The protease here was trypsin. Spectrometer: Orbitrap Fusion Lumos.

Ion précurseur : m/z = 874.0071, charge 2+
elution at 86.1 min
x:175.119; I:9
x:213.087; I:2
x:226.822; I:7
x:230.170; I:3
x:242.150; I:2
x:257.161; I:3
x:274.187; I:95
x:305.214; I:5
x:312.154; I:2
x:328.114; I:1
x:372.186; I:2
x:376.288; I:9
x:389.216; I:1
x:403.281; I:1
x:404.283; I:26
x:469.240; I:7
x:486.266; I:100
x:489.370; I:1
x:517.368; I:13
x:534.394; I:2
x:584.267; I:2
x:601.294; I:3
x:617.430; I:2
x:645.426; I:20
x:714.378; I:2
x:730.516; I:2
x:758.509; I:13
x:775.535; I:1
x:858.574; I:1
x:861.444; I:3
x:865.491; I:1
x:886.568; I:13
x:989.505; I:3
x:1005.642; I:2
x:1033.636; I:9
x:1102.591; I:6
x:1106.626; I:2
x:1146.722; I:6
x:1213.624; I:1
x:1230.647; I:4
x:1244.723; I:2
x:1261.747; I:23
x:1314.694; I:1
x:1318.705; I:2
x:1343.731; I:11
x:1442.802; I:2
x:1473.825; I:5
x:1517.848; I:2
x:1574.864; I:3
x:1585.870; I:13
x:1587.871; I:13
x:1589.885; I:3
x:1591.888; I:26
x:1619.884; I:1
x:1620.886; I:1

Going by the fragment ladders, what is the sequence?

At charge 2+, a precursor m/z of 874.0071 gives a neutral mass of 1746.000 Da.

y ladder from the C-terminus, baseline water + proton = 19.018:
y1 175.119: +156.101 = R
y2 274.187: +99.068 = V
y3 389.216: +115.029 = D
y4 486.266: +97.050 = P
y5 601.294: +115.028 = D
y6 714.378: +113.084 = L/I
y7 861.444: +147.066 = F
y8 989.505: +128.061 = Q
y9 1102.591: +113.086 = L/I
y10 1230.647: +128.056 = Q
y11 1343.731: +113.084 = L/I
Remaining mass between the last y ion and MH+: 403.28 = V with the terminal +304.21

b series, read from the N-terminus, starting from a proton (1.007):
b1 404.283: +403.276 = V with the terminal +304.21
b2 517.368: +113.085 = L/I
b3 645.426: +128.058 = Q
b4 758.509: +113.083 = L/I
b5 886.568: +128.059 = Q
b6 1033.636: +147.068 = F
b7 1146.722: +113.086 = L/I
b8 1261.747: +115.025 = D
b10 1473.825: +212.078 = a mass that would fit D + P
Final b -> MH+ less water: 255.17 = a mass that would fit R + V

Peptide: (+304.21)-VLQLQFIDPDVR | calculated mass: 1746.000 Da. Note that the steps do not separate L from I.

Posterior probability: 99%
Peak labels: 175.119 y1 | 274.187 y2 | 389.216 y3 | 486.266 y4 | 601.294 y5 | 714.378 y6 | 861.444 y7 | 989.505 y8 | 1102.591 y9 | 1230.647 y10 | 1343.731 y11 | 404.283 b1 | 517.368 b2 | 645.426 b3 | 758.509 b4 | 886.568 b5 | 1033.636 b6 | 1146.722 b7 | 1261.747 b8 | 1473.825 b10 | 257.161 y2-NH3 | 372.186 y3-NH3 | 469.240 y4-NH3 | 584.267 y5-NH3 | 1213.624 y10-NH3 | 1244.723 b8-NH3 | 376.288 a1 | 489.370 a2 | 617.430 a3 | 730.516 a4 | 858.574 a5 | 1005.642 a6 | 865.491 prec-NH3++ | 213.087 internal DP | 242.150 internal LQ | 312.154 internal PDV | 328.114 internal DPD | 305.214 whole tag